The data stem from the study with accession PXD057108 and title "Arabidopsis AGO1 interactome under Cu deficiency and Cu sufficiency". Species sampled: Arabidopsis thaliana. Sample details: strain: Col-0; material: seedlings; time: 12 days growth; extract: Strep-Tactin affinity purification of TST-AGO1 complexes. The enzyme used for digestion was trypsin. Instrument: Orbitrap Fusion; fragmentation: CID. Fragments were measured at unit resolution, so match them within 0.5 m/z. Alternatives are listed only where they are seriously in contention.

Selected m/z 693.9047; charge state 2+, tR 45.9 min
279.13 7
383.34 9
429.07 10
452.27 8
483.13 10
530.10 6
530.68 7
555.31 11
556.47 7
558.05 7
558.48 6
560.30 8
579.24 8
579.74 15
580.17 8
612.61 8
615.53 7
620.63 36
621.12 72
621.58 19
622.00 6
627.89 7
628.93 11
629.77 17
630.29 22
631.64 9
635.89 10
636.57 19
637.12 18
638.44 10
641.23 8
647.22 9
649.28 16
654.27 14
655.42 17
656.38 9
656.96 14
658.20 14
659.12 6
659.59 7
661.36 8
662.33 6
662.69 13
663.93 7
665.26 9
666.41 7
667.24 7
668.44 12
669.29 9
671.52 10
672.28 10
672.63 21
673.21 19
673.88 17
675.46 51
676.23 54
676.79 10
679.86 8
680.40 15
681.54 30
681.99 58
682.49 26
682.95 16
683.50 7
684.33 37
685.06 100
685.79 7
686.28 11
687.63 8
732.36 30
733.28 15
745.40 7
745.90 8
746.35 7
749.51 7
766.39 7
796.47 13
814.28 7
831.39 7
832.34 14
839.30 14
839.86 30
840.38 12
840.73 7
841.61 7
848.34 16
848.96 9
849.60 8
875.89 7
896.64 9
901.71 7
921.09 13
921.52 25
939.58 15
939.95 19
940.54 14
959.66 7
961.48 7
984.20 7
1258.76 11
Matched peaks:
- 452.27: y4
- 749.51: y7
- 848.34: y8
- 961.48: y9
- 1258.76: y12
- 638.44: b6
- 732.36: y7-NH3
- 831.39: y8-NH3
- 279.13: b3-H2O
- 621.12: b12^2 or y12-H2O^2
- 685.06: parent-H2O^2
- 733.28: y7-NH3 isotope
Peptide matches: {"KPAEIVSPLFSAK": 0.98}
Theoretical neutral mass: 1385.7919 Da; Precursor mass error: +2.2 ppm; Bonds covered: 5 of 12; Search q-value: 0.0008; Order not fixed by the main ion series: P2-E4, S7-L9, F10-K13